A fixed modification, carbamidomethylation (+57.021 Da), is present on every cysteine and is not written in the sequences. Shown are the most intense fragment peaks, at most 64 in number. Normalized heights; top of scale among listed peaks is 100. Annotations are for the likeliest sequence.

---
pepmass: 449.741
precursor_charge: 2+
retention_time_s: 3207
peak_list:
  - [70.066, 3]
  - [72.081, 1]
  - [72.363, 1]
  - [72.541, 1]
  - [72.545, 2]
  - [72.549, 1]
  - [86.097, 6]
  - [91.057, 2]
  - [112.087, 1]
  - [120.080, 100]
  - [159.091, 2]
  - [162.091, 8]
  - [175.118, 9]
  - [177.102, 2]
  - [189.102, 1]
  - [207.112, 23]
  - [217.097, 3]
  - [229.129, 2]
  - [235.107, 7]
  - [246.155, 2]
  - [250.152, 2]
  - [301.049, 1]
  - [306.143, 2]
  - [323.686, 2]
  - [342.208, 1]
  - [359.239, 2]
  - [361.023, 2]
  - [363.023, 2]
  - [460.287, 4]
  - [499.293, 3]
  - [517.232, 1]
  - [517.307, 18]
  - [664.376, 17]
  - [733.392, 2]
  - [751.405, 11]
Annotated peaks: 120.080: imm F | 207.112: a2 | 517.307: y5 | 664.376: y6 | 751.405: y7 | 175.118: y1 | 235.107: b2 | 86.097: imm L/I | 460.287: y4 | 217.097: b2-H2O | 499.293: y5-H2O | 306.143: internal-FGT | 229.129: y2-NH3 | 359.239: y3 | 323.686: y6-H2O^2 | 246.155: y2 | 250.152: y5-H2O^2 | 733.392: y7-H2O | 112.087: imm R-NH3 | 342.208: y3-NH3
Call: FSFGTLAR
Match probability: 0.99
Formula: C42H63N11O11; Theoretical neutral mass: 897.4709 Da; Precursor neutral mass: 897.467 Da; Order not shown by the fragments: none

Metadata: organism=Nitrospira moscoviensis. Sample details: run type: fraction series; strain: M-1; genome: NZ_CP011801.1; material: cells; medium: NOB mineral salts medium with nitrite; setting: membrane bioreactor, steady state; extract: soluble protein fraction, high pH reversed-phase fractionated; fraction: high pH fraction 7. Proteins were cut into peptides with trypsin. Spectra were acquired on Q Exactive.